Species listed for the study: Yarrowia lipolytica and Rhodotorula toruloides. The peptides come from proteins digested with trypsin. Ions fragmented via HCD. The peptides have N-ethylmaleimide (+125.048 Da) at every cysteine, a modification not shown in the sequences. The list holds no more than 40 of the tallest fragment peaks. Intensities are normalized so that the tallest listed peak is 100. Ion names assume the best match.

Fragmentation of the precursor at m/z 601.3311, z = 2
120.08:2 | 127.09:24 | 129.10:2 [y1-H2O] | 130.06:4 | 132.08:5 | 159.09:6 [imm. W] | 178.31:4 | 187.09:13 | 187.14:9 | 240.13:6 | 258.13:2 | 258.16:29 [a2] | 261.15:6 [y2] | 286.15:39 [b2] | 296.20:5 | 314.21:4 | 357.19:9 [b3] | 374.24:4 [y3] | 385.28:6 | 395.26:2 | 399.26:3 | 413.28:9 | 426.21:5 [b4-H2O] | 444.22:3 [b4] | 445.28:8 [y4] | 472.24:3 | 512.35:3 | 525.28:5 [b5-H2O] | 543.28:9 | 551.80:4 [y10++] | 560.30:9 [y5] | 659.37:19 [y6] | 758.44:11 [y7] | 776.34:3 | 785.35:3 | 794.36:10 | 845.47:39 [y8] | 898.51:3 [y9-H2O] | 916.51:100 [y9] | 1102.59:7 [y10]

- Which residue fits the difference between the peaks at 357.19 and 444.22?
  The match is serine (S): gap 87.03, residue mass 87.03.

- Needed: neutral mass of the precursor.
  Evaluating 2 × (m/z − 1.00728) gives 1200.648 Da.

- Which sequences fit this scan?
  VWASVVDALNK
Certainty: 0.99

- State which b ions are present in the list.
  b2, b3 and b4.